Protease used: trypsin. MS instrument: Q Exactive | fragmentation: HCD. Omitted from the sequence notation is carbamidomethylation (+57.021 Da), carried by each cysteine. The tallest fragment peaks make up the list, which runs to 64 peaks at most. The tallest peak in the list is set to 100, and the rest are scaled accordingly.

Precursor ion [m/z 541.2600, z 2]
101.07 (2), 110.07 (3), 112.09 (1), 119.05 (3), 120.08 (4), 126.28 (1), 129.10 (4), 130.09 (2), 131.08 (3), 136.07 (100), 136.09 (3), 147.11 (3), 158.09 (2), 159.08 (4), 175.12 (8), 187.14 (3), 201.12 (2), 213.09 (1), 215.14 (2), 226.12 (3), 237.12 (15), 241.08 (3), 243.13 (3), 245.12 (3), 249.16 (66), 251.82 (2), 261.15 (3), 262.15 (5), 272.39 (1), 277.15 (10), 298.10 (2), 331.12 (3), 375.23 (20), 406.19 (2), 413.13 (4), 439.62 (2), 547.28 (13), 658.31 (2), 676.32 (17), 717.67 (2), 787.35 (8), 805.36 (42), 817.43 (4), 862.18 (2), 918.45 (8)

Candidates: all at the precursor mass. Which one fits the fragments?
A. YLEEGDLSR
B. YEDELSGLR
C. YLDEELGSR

Answer: A

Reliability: 99%
Peak identities:
112.09: imm. R-17
136.07: imm. Y
158.09: y1-17
175.12: y1
201.12: int. LS
215.14: int. LE-28
237.12: y4-17^2+
243.13: int. LE
245.12: y2-17
249.16: a2
262.15: y2
277.15: b2
375.23: y3
406.19: b3
547.28: y5
658.31: y6-18
676.32: y6
787.35: y7-18
805.36: y7
918.45: y8